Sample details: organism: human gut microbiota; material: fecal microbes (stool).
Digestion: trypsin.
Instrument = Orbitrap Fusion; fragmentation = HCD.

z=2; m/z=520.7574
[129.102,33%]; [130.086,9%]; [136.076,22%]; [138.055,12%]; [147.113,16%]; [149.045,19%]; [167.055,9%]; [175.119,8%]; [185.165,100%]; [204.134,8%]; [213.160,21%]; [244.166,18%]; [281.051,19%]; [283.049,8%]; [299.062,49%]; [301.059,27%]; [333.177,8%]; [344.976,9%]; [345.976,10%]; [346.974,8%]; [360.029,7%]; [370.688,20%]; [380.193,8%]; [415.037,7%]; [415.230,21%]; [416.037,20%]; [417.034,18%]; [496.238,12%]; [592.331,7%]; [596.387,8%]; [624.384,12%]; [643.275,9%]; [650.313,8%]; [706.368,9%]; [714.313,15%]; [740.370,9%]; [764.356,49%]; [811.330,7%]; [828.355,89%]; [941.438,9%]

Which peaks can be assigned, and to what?
147.113 -> y_1 +K; 333.177 -> y_3 +GE; 496.238 -> y_4 +Y; 643.275 -> y_5 +M[+15.9949]; 714.313 -> y_6 +A; 828.355 -> y_7 +N; 941.438 -> y_8 +I; 213.160 -> b_2 +VI; 129.102 -> y_1-H2O; 130.086 -> y_1-NH3; 650.313 -> y_6-CH4SO; 764.356 -> y_7-CH4SO; 811.330 -> y_7-NH3; 185.165 -> a_2; 136.076 -> immonium Y

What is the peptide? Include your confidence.
VINAM[+15.9949]YGEK - 99%

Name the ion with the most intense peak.
Peak at m/z 185.165, assigned a_2: the first 2 residues (VI), charge 1+, minus CO.

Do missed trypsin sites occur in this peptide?
None present.

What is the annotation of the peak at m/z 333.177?
At m/z 333.177 the ion is y_3, which denotes the last 3 residues (GEK), charge 1+.